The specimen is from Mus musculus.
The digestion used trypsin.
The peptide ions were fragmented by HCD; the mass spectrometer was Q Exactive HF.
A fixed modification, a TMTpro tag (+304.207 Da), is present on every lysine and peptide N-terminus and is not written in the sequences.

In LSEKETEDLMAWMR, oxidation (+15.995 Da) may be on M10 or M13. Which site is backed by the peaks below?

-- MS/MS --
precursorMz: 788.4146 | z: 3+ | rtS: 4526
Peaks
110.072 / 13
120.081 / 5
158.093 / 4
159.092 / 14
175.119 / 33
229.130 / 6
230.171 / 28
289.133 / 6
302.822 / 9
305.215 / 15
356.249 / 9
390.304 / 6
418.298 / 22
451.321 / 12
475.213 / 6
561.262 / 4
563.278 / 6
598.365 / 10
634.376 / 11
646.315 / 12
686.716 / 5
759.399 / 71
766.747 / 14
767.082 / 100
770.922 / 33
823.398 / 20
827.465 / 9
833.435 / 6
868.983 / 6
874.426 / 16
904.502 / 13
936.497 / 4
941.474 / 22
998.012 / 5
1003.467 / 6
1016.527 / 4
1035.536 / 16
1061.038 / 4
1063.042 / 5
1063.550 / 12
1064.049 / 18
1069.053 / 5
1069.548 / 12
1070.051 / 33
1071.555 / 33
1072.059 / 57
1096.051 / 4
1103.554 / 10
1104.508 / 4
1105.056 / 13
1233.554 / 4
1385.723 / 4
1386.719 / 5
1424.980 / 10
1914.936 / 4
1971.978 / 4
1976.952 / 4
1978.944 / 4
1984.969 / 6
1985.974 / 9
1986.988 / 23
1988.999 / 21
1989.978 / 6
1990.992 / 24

For y4 at 563.278 and b11(2+) at 936.497, M10 gives a match and placement on M13 gives none. The modification sits at M10, so the peptide is LSEKETEDLM[Oxidation]AWMR.

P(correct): 99%
What each peak is: 175.119 [y1], 563.278 [y4], 823.398 [y6], 418.298 [b1], 634.376 [b3], 598.365 [b5(2+)], 770.922 [b8(2+)], 827.465 [b9(2+)], 936.497 [b11(2+)], 158.093 [y1-NH3], 289.133 [y2-NH3], 475.213 [y3-NH3], 646.315 [y5-CH4SO], 759.399 [y6-CH4SO], 874.426 [y7-CH4SO], 1003.467 [y8-CH4SO], 1233.554 [y10-CH4SO], 390.304 [a1], 767.082 [p-CH4SO(3+)], 159.092 [immonium W], 305.215 [cleaved tag]